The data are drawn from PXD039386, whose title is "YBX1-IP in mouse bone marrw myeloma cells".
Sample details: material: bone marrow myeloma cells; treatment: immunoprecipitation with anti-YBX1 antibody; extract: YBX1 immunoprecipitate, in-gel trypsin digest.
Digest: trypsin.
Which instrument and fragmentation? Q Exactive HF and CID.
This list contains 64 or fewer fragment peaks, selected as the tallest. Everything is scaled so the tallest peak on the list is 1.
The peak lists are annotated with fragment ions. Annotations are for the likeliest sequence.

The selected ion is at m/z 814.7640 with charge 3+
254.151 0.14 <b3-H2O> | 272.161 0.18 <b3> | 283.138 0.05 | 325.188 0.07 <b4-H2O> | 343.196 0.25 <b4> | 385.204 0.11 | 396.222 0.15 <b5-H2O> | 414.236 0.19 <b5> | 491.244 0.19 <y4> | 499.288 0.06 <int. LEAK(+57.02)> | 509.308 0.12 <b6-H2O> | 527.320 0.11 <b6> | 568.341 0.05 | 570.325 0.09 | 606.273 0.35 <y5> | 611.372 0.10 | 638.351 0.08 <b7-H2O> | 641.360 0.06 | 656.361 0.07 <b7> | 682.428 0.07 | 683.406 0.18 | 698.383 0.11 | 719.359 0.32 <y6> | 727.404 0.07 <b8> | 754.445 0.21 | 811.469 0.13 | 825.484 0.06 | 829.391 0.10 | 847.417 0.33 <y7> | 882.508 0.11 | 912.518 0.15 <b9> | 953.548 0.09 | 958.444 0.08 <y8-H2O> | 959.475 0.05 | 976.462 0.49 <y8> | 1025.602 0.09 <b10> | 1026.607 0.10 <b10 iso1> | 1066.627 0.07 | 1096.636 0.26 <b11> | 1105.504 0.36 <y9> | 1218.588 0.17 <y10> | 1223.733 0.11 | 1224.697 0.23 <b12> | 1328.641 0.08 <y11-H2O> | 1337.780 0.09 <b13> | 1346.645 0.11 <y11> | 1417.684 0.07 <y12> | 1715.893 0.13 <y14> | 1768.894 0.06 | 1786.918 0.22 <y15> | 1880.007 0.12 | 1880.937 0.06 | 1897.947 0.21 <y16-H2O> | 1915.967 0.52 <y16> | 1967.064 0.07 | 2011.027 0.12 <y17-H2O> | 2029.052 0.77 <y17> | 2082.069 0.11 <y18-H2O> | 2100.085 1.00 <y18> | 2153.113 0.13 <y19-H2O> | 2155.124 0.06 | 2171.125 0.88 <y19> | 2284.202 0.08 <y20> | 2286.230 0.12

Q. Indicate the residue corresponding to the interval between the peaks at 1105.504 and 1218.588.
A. For a gap of 113.084, the match is leucine or isoleucine (L/I), with residue mass 113.084.

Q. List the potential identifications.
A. ASIAALEAK(+57.02)IAQLEEQLDNETK
Confidence in the match: strong, 90%

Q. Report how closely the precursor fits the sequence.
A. The computed m/z is 814.7623; the error is therefore +2.1 ppm.

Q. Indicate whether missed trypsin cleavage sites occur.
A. None were missed.

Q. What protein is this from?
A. Myosin-9 (Myh9, Q8VDD5), residues 1807 to 1828.